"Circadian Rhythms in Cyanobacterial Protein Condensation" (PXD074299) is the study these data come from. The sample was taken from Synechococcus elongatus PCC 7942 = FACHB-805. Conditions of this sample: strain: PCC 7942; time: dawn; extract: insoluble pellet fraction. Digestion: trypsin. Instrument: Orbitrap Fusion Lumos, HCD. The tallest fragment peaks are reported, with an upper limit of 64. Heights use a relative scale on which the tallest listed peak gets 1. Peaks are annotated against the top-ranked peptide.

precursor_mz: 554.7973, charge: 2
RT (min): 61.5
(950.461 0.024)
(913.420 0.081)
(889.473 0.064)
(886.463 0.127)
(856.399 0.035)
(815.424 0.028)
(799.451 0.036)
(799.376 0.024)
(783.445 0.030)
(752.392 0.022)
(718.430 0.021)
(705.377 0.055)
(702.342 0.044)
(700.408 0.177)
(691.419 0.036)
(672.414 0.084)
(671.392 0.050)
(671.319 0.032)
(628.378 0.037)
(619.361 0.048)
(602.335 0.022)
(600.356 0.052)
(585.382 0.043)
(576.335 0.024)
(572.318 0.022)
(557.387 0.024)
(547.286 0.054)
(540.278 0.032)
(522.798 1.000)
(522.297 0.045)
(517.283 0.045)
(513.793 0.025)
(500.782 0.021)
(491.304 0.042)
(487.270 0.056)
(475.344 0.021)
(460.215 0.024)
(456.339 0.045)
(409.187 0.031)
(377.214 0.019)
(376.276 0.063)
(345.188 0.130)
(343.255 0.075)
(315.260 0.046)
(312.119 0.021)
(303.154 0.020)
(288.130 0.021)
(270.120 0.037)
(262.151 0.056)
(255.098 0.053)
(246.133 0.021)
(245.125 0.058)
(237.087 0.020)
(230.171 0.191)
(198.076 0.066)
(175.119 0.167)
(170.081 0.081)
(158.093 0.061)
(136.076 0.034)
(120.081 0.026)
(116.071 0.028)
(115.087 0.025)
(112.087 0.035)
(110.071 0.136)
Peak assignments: 175.119 [y1]; 262.151 [y2]; 409.187 [y3]; 343.255 [b1]; 456.339 [b2]; 585.382 [b3]; 700.408 [b4]; 158.093 [y1-NH3]; 245.125 [y2-NH3]; 345.188 [y3-CH4SO]; 460.215 [y4-CH4SO]; 702.342 [y6-CH4SO]; 783.445 [b5-CH4SO]; 315.260 [a1]; 557.387 [a3]; 672.414 [a4]; 522.798 [precursor-CH4SO++]; 112.087 [Imm-R-NH3]; 230.171 [cleaved tag]; 246.133 [y2-NH3 isotope]
Possible peptides:
* [+229.1629]-LLEDM[+15.9949]SR (99%)
Modified residues: a TMT 6/10/11-plex tag on the N-terminus and oxidation on M5; Formula: C43[13C]4H82N11[15N]O16S; Error: +0.3 ppm; Share of listed intensity explained: 56%; Cleavages seen: 6 of 6; Observed mass: 1107.580 Da; Residues the ladder does not order: none